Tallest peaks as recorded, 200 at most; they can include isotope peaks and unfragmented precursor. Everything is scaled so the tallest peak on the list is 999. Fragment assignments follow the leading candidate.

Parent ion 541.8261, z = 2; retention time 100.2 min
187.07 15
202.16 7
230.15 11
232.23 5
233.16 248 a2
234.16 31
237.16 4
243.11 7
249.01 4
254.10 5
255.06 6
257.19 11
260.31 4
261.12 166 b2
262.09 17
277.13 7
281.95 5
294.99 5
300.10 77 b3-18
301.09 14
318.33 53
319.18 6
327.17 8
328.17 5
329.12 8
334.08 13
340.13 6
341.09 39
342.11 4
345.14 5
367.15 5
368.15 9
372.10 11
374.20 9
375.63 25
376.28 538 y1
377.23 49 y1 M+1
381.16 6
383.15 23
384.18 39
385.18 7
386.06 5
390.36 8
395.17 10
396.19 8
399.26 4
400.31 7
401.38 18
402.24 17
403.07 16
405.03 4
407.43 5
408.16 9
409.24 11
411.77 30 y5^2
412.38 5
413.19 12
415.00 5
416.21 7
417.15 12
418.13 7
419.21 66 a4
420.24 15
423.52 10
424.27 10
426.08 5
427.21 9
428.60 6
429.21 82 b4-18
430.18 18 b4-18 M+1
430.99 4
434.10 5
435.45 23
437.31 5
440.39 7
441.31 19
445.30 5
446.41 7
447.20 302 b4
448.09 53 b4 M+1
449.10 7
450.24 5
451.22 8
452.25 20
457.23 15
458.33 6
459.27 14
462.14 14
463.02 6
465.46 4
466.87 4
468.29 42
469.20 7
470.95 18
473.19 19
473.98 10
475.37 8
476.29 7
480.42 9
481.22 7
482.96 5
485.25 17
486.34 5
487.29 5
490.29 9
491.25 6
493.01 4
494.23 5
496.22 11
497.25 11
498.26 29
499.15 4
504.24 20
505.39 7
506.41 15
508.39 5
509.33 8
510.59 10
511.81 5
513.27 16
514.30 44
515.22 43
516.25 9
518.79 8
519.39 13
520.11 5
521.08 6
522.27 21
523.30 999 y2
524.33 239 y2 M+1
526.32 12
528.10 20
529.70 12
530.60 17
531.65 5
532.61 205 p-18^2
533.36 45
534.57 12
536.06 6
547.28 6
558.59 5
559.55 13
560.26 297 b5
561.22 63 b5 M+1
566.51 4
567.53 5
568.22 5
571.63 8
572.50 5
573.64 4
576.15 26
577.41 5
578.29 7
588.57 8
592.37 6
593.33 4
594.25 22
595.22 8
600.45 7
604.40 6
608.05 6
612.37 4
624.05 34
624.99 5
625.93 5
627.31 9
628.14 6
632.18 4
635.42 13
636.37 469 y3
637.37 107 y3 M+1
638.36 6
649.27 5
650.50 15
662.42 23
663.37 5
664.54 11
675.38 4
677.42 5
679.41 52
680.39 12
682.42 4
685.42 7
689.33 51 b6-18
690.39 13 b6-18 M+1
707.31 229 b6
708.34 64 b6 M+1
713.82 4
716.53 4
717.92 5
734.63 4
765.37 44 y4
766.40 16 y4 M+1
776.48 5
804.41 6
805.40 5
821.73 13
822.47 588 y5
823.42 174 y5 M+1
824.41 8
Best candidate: LFGELFK[+229.1629] (confidence 99%)
Modified residues: a TMT 6/10/11-plex tag on K7 | Precursor mass error: +0.2 ppm | Matched intensity: 73% | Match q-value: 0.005 | From protein: R3H domain-containing protein 1 (R3HDM1, Q15032) | Position in protein: 1004-1010 | Stretches of unproven order: L1-F2

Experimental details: This one is from Homo sapiens. Conditions of this sample: strain: SH-SY5Y; material: cell lysate; extract: streptavidin enrichment of probe-labelled proteins. The peptides result from digestion with trypsin. Setup: Orbitrap Fusion Lumos, CID. Fragment tolerance: 0.5 m/z.